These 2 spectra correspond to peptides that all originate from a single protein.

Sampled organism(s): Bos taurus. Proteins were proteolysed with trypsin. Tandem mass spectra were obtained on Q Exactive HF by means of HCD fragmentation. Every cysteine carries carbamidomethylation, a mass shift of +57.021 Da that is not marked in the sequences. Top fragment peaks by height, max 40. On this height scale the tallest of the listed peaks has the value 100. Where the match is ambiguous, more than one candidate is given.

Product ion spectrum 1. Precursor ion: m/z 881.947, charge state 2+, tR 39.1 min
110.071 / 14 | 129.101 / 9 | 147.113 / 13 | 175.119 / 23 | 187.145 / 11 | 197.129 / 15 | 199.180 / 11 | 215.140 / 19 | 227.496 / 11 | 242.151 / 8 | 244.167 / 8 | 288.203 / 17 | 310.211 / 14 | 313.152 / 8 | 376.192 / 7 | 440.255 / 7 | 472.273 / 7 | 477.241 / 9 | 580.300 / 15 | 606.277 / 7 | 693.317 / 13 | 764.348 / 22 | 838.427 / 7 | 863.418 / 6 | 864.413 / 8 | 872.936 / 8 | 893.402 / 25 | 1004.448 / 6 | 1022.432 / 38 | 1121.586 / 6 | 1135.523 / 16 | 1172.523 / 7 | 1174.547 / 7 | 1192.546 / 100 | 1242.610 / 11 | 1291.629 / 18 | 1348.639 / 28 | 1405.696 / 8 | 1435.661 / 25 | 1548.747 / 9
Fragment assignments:
ion	m/z
y1	175.119
y4	376.192
y5	477.241
y6	606.277
y7	693.317
y8	764.348
y9	893.402
y10	1022.432
y11	1135.523
y12	1192.546
y13	1291.629
y14	1348.639
y15	1435.661
y16	1548.747
b2	215.140
b5	472.273
y10-H2O	1004.448
y12-H2O	1174.547
b2-H2O	197.129
b3-H2O	310.211
a2	187.145
precursor-H2O^2	872.936
What it could be:
* LTLSGVGLEEASETGSGR, probability 99%

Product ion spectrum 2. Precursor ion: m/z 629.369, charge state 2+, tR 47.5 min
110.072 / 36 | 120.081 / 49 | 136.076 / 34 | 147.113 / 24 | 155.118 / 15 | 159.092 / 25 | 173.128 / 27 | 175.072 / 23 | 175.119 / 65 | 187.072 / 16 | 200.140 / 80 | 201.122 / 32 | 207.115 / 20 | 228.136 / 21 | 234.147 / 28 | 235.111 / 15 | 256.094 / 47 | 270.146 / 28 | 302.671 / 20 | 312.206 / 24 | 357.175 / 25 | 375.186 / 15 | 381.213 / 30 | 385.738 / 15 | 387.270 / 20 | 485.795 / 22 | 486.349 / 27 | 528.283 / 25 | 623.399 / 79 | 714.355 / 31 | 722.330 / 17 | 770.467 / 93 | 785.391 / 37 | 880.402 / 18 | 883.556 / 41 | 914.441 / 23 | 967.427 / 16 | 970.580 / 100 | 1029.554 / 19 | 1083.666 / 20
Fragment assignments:
ion	m/z
y1	175.119
y3	387.270
y4	486.349
y5	623.399
y5^2	312.206
y6	770.467
y6^2	385.738
y7	883.556
y8	970.580
y8^2	485.795
y9	1083.666
b2	175.072
b4	375.186
b3-H2O	270.146
b4-H2O	357.175
internal-SL-CO	173.128
internal-SL	201.122
imm H	110.072
imm F	120.081
What it could be:
* SSLSLFHVVLR, probability 99%

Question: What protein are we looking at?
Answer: Laminin subunit alpha-3 (LAMA3, A0AAA9RWY8).